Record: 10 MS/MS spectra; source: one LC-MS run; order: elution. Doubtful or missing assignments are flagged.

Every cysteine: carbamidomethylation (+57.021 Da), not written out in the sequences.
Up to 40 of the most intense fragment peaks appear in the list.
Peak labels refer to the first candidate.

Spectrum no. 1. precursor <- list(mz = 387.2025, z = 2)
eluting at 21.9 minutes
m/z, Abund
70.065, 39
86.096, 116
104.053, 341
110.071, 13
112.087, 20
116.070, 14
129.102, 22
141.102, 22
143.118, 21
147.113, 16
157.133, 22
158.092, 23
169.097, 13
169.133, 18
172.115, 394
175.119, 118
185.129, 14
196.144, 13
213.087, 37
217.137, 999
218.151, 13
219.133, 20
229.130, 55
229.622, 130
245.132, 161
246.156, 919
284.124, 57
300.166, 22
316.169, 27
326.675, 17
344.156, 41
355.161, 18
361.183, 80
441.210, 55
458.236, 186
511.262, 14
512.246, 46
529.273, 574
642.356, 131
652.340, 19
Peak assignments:
y1 +R 175.119
y2 +A 246.156
y3 +D 361.183
y4 +P 458.236
y4^2+ 229.622
y5 +A 529.273
y6 +I 642.356
b2 +MI 245.132
b3 +A 316.169
y1-NH3 158.092
y2-NH3 229.130
y3-NH3 344.156
y4-NH3 441.210
y5-H2O 511.262
y5-NH3 512.246
a2 217.137
internal AP-CO 141.102
internal IA-CO 157.133
internal AP 169.097
internal IA 185.129
internal PD 213.087
internal APD 284.124
internal APDA 355.161
imm P 70.065
imm L/I 86.096
imm M 104.053
imm R-NH3 112.087
Call: MIAPDAR (99%)
Precursor error: +0.4 ppm
Bonds covered: 6 of 6

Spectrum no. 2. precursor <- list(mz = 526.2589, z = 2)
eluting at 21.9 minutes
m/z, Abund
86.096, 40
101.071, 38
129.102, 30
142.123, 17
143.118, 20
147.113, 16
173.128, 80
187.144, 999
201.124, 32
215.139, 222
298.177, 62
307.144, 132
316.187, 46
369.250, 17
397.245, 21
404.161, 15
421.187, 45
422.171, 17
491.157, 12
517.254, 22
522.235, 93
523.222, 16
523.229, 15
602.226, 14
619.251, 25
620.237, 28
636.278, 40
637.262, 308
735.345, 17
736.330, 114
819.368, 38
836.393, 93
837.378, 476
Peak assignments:
y1 +K 147.113
y2 +C 307.144
y3 +N 421.187
y4 +T 522.235
y5 +N[+0.9840] 637.262
y6 +V 736.330
y7 +T 837.378
b2 +TI 215.139
b3 +T 316.187
y1-H2O 129.102
y3-NH3 404.161
y5-H2O 619.251
y5-NH3 620.237
y7-H2O 819.368
b3-H2O 298.177
b4-H2O 397.245
a2 187.144
precursor-H2O^2+ 517.254
internal TV-CO 173.128
internal TV 201.124
internal N[+0.9840]TNC 491.157
imm L/I 86.096
Call: TITVN[+0.9840]TNCK (80%); alternatively TITVNTN[+0.9840]CK (15%)
Same sequence; the site is what is uncertain.

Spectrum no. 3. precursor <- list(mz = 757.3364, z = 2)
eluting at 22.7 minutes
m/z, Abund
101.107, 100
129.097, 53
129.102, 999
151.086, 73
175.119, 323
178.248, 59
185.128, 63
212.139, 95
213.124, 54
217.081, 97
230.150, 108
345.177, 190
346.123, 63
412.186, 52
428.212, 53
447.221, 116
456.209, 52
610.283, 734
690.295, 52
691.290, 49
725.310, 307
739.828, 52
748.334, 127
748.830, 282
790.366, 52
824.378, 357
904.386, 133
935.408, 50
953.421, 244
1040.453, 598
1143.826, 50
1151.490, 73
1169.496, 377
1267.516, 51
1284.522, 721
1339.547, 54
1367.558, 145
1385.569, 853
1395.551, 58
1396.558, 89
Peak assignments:
y1 +R 175.119
y8 1040.453
y9 +E 1169.496
y10 +D 1284.522
y11 +T 1385.569
b2 +KT 230.150
b3 +D 345.177
b11 1339.547
y9-H2O 1151.490
y11-H2O 1367.558
b2-H2O 212.139
b2-NH3 213.124
b4-H2O 456.209
a1 101.107
precursor-H2O^2+ 748.334
internal TD 217.081
internal TDE 346.123
Call: KTDETEVDYQ[+0.9840]ER (80%)

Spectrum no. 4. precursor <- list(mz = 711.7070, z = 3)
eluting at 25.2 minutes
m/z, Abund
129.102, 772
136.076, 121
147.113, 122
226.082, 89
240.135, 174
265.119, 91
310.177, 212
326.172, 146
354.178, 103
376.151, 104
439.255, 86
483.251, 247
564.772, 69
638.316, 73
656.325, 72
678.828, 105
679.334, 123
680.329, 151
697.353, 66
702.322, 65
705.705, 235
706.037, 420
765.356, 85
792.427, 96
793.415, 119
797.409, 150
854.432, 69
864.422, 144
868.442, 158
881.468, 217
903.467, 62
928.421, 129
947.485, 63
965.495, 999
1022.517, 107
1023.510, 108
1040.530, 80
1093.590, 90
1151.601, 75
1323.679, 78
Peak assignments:
y1 +K 147.113
y2 +Y 310.177
y7 797.409
y8 +A 868.442
y9 +P 965.495
y9^2+ 483.251
y10 +K 1093.590
y12 +TE 1323.679
y16^2+ 881.468
b6 697.353
b9 +ITE 1040.530
y1-H2O 129.102
y9-H2O 947.485
b2-H2O 226.082
b3-H2O 354.178
b6-NH3 680.329
b7-H2O 792.427
b7-NH3 793.415
b9-H2O 1022.517
b9-NH3 1023.510
b10-NH3 1151.601
b16-NH3^2+ 854.432
b17-H2O^2+ 903.467
precursor-H2O^3+ 705.705
precursor-NH3^3+ 706.037
internal PEV 326.172
internal PEVI 439.255
imm Y 136.076
Call: QDKPEVITEKPAGTETVYK (99%)
Precursor error: -0.4 ppm
Bonds covered: 9 of 18

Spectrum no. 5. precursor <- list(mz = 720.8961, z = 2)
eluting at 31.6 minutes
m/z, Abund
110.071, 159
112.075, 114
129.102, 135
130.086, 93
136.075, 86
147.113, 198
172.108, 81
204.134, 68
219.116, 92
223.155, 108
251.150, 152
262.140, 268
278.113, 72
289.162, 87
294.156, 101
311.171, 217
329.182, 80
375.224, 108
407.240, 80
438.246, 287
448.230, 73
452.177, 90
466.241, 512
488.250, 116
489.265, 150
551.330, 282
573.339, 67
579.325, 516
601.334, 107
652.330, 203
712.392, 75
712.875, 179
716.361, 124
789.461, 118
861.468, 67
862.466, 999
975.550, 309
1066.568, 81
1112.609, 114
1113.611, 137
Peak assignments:
y1 +K 147.113
y2 +D 262.140
y3 +L 375.224
y4 +N 489.265
y5 +Y 652.330
y7 +PI 862.466
y8 +L 975.550
y9 +H 1112.609
b3 +ATK[+27.9949] 329.182
b4 +H 466.241
b5 +L 579.325
b7 +PI 789.461
b9 +YN 1066.568
y1-H2O 129.102
y1-NH3 130.086
b3-H2O 311.171
b4-H2O 448.230
a4 438.246
a5 551.330
internal HL-CO 223.155
internal HL 251.150
internal YN 278.113
internal K[+27.9949]H 294.156
internal K[+27.9949]HL 407.240
internal PIYN 488.250
internal PIYNL 601.334
internal PIYNLD 716.361
imm H 110.071
imm Y 136.075
y9 isotope 1113.611
Call: ATK[+27.9949]HLPIYNLDK (50%); alternatively [+27.9949]-ATKHLPIYNLDK (35%)
Same sequence; the site is what is uncertain.

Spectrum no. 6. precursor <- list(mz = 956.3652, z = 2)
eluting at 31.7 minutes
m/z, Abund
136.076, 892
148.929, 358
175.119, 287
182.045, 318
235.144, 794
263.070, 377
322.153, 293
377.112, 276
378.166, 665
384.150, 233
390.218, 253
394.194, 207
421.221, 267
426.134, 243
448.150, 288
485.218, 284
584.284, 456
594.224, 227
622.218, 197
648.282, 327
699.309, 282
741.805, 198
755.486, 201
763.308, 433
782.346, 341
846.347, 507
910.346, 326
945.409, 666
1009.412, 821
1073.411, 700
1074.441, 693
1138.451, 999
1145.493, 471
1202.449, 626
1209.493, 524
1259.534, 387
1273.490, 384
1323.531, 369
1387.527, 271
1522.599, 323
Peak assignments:
y1 +R 175.119
y6 910.346
y7 +Y 1073.411
y8 +E 1202.449
y9 +A 1273.490
y10 +N 1387.527
b3 +VYD 378.166
b5-NH3 622.218
a2 235.144
internal DM[+15.9949]N 377.112
internal YDM[+15.9949] 426.134
internal DM[+15.9949]NA 448.150
imm Y 136.076
Call: VYDM[+15.9949]NAEYM[+31.9898]DYYMR (50%); alternatively VYDM[+15.9949]NAEYMDYYM[+31.9898]R (35%)
Same sequence; the site is what is uncertain.

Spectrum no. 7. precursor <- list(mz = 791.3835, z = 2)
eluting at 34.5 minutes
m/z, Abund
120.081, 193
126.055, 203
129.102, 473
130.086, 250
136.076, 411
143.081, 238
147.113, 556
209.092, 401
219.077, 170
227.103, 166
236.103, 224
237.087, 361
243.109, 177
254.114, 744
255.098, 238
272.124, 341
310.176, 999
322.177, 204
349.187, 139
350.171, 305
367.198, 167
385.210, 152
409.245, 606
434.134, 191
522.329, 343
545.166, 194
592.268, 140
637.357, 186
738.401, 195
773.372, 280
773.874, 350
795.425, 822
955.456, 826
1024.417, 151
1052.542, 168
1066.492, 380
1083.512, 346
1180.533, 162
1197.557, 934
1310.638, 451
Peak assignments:
y1 +K 147.113
y2 +Y 310.176
y3 +V 409.245
y4 +I 522.329
y5 +D 637.357
y6 +T 738.401
y7 +G 795.425
y8 +C 955.456
y9 +Q 1083.512
y10 +N 1197.557
y11 +L 1310.638
b2 +[+42.0106]-QT 272.124
b3 +L 385.210
y1-H2O 129.102
y1-NH3 130.086
y9-NH3 1066.492
y10-NH3 1180.533
b2-H2O 254.114
b2-NH3 255.098
b3-H2O 367.198
a1 143.081
internal NQ 243.109
internal CGTD 434.134
imm Y 136.076
Call: [+42.0106]-QTLNQCGTDIVYK (80%)

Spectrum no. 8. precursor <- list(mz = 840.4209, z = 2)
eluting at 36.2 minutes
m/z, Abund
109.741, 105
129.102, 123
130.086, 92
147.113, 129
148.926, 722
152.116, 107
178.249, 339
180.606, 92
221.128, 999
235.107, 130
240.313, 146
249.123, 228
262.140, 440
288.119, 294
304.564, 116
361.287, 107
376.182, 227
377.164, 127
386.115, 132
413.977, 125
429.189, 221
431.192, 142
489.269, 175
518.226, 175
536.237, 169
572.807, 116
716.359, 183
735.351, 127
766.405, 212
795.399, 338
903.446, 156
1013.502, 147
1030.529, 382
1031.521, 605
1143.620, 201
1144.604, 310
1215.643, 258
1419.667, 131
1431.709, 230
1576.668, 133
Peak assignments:
y1 +K 147.113
y2 +D 262.140
y3 +N[+0.9840] 377.164
y6 +YII 766.405
y7 +H 903.446
y9 +GA 1031.521
y10 +I 1144.604
y10^2+ 572.807
y11 +A 1215.643
y13 +SE 1431.709
y13^2+ 716.359
b2 +TF 249.123
b5 +SEA 536.237
y1-H2O 129.102
y1-NH3 130.086
y9-H2O 1013.502
b5-H2O 518.226
a2 221.128
internal FS 235.107
internal SEA 288.119
internal GAHY 429.189
Call: TFSEAIGAHYIIN[+0.9840]DK (80%)

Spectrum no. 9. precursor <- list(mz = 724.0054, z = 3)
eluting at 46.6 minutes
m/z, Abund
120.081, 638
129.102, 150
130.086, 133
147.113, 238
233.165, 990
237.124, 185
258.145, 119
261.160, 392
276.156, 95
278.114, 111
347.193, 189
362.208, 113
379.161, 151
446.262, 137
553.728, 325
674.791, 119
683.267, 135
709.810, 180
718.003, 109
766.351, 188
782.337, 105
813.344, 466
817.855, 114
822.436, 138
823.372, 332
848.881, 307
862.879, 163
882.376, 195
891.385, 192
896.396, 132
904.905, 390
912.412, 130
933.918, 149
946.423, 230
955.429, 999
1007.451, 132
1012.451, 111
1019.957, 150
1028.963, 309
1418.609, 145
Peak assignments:
y1 +K 147.113
y2 +E 276.156
y3 +A 347.193
y4 +V 446.262
y7 +YNV 822.436
y13 1418.609
y13^2+ 709.810
y14^2+ +I 766.351
y15^2+ +N 823.372
y16^2+ +Y 904.905
y17^2+ +T 955.429
y18^2+ +F 1028.963
b2 +LF 261.160
b3 +T 362.208
y1-H2O 129.102
y1-NH3 130.086
y2-H2O 258.145
y16-NH3^2+ 896.396
y17-H2O^2+ 946.423
y18-H2O^2+ 1019.957
a2 233.165
precursor-H2O^3+ 718.003
internal YN 278.114
internal TYN 379.161
imm F 120.081
Call: LFTYNISGGDIEYNVVAEK with a calcium ion in place of two protons (+37.947 Da); the site is not settled (90%)

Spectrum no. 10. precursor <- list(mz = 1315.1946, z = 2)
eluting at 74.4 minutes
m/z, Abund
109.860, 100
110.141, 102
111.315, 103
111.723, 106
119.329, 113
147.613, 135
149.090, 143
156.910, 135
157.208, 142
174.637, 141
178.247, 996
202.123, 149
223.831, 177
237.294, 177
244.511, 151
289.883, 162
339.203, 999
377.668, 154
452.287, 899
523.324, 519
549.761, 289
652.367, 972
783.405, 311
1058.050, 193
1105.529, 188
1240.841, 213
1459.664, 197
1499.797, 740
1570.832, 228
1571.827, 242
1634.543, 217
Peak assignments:
y10 1105.529
y14 1499.797
y15 +A 1570.832
b4 339.203
b5 +I 452.287
b6 +A 523.324
b7 +E 652.367
b8 +M 783.405
y15 isotope 1571.827
Call: [+26.0157]-AGIAIAEMYLAPLALADSVLTENEK (40%)

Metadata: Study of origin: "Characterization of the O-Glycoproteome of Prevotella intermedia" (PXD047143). Taxonomy: Prevotella intermedia ATCC 25611 = DSM 20706. Sample details: strain: ATCC 25611. Cleavage enzyme: trypsin. MS used: Orbitrap Fusion Lumos.